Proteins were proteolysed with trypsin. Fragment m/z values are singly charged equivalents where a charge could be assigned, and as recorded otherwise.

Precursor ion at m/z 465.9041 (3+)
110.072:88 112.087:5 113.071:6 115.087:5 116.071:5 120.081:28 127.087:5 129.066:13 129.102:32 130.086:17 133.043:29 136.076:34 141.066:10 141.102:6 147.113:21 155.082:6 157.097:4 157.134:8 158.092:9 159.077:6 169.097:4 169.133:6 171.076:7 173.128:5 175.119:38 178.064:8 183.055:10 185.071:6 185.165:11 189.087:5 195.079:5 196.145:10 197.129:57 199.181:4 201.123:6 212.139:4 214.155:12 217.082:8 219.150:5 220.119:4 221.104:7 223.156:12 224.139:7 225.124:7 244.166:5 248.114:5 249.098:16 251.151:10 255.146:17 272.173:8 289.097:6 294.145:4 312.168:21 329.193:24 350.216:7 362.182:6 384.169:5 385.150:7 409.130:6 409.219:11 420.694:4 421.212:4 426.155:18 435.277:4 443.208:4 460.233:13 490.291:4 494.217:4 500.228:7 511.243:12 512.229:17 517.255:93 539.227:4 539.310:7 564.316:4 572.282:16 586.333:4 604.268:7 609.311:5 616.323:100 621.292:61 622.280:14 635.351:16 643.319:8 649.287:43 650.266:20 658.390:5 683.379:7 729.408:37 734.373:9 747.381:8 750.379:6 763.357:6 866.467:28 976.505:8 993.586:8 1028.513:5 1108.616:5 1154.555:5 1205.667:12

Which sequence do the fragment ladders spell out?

Precursor neutral mass is 1394.690 Da (m/z 465.9041, charge state 3+).

The y ladder begins at 19.018 (water plus a proton) and is read from the C-terminus:
y1 175.119: +156.101 = R
y2 272.173: +97.054 = P
y3 329.193: +57.020 = G
y4 460.233: +131.040 = M
y5 517.255: +57.022 = G
y6 616.323: +99.068 = V
y7 729.408: +113.085 = L/I
y8 866.467: +137.059 = H
y10 1154.555: +288.088 = maybe C(+57.02) + Q; order not shown
From the last y ion up to MH+: 241.14 = maybe L/I + Q; order not shown

The steps fix [241.14 Da][288.088 Da]HLVGMGPR, where a mass stands for residues that they leave open. Leu and Ile weigh the same, so both are written L.

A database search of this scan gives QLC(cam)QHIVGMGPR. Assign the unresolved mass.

241.14 Da is QL, whose residues add up to 241.143.
288.088 Da is C(cam)Q, whose residues add up to 288.089.
Total: 1394.691 Da calculated, 1394.690 Da from the precursor.

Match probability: 99%
Peaks accounted for:
ion	m/z
immonium H	110.072
immonium R-NH3	112.087
int GP-CO	127.087
int VG-CO	129.102
immonium C(cam)	133.043
int GP	155.082
int VG	157.097
y1-NH3	158.092
y1	175.119
a2	214.155
int HI-CO	223.156
b2-H2O	224.139
b2-NH3	225.124
int HI	251.151
y2-NH3	255.146
y2	272.173
int C(cam)Q	289.097
y3-NH3	312.168
y3	329.193
int HIV	350.216
b3-H2O	384.169
b3-NH3	385.150
int C(cam)QH	426.155
y4-NH3	443.208
y4	460.233
y5-NH3	500.228
b4-H2O	512.229
y5	517.255
y6	616.323
b5-H2O	649.287
b5-NH3	650.266
y7	729.408
b6-NH3	763.357
y8	866.467
y10	1154.555